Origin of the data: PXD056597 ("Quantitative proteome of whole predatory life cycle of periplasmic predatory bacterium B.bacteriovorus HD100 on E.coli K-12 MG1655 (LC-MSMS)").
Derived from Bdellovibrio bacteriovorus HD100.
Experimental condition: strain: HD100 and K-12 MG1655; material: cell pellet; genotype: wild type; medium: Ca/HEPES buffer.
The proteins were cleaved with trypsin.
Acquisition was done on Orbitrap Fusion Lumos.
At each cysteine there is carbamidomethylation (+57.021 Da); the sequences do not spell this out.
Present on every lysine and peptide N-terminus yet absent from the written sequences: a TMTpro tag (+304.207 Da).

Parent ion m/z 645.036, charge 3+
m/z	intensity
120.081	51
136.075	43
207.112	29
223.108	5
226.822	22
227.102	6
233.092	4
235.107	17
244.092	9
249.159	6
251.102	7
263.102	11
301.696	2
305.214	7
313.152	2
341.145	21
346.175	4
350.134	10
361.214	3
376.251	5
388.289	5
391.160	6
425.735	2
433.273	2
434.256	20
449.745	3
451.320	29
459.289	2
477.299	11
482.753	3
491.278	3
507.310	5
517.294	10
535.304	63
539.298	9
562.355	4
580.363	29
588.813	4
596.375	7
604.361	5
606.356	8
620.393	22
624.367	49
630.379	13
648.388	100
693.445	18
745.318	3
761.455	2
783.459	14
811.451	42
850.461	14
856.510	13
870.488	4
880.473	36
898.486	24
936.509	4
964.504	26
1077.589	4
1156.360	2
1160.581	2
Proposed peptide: ATFPENIYIEK (confidence 99%)
Mods: only the fixed ones
Formula: C78[13C]14H143N15[15N]4O25
Share of listed intensity explained: 39%
Cleavages seen: 9 of 10
Source protein: DUF218 domain-containing protein (Bd1767, Q6MM75)
Residues: 144-154
Stretches of unproven order: P4-E5
Peak annotations: y1+ +K 451.320, y2+ +E 580.363, y3+ +I 693.445, y4+ +Y 856.510, b1+ +A 376.251, b2+ +T 477.299, b3+ +F 624.367, b5+ +PE 850.461, b6+ +N 964.504, b7+ +I 1077.589, y2-H2O+ 562.355, b2-H2O+ 459.289, b3-H2O+ 606.356, a3+ 596.375, a6+ 936.509, internal PEN 341.145, internal TFP 346.175, imm. F 120.081, imm. Y 136.075, tag ion 305.214